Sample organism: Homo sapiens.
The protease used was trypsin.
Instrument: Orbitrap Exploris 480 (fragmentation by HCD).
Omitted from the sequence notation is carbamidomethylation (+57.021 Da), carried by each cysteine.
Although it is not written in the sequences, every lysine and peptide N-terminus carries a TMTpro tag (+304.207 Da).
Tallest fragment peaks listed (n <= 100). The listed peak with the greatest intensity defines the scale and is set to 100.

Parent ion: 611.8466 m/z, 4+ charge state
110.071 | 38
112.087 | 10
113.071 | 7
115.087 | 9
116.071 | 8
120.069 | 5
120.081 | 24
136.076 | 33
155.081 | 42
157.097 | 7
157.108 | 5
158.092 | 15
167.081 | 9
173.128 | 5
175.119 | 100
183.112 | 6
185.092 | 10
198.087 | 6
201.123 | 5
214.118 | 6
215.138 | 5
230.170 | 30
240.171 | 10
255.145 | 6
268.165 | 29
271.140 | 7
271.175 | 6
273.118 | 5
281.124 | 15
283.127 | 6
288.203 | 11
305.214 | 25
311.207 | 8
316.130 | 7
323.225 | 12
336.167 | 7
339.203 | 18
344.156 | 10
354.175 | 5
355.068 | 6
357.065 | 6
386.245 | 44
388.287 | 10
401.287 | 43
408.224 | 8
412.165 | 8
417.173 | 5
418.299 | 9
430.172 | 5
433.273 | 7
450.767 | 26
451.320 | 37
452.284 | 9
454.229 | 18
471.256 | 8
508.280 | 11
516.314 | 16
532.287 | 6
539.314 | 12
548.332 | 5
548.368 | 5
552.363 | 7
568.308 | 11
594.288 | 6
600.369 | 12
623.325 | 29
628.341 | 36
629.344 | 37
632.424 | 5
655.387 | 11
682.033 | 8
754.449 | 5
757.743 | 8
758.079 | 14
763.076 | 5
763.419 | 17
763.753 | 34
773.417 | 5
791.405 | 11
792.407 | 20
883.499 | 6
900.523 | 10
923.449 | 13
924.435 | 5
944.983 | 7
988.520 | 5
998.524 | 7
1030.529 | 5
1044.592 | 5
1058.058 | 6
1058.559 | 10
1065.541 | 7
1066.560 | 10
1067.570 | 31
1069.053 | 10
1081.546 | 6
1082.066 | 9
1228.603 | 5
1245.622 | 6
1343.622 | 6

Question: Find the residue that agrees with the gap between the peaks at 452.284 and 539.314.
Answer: The separation is 87.030, consistent with serine (S) at residue mass 87.032.

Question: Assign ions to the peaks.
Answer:
* 175.119 = y1
* 288.203 = y2
* 401.287 = y3
* 516.314 = y4
* 386.245 = y6++
* 900.523 = y7
* 450.767 = y7++
* 508.280 = y8++
* 623.325 = y10++
* 454.229 = y11+++
* 452.284 = b1
* 539.314 = b2
* 600.369 = b5++
* 682.033 = b12+++
* 157.108 = y1-H2O
* 158.092 = y1-NH3
* 271.175 = y2-NH3
* 655.387 = y5-NH3
* 754.449 = y6-NH3
* 883.499 = y7-NH3
* 998.524 = y8-NH3
* 112.087 = imm. R-NH3
* 120.081 = imm. F
* 305.214 = intact tag

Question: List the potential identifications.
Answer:
1) FSLKDTEDEVRDIIR, probability 99%

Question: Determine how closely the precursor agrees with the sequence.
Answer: The theoretical value, m/z 611.8465, yields a relative error of +0.2 ppm.

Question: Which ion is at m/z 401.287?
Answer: Assignment for m/z 401.287: y3, i.e. the last 3 residues (IIR), charge 1+.

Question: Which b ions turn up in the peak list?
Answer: b1, b2, b5 and b12.

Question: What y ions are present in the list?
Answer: y1, y2, y3, y4, y6, y7, y8, y10 and y11.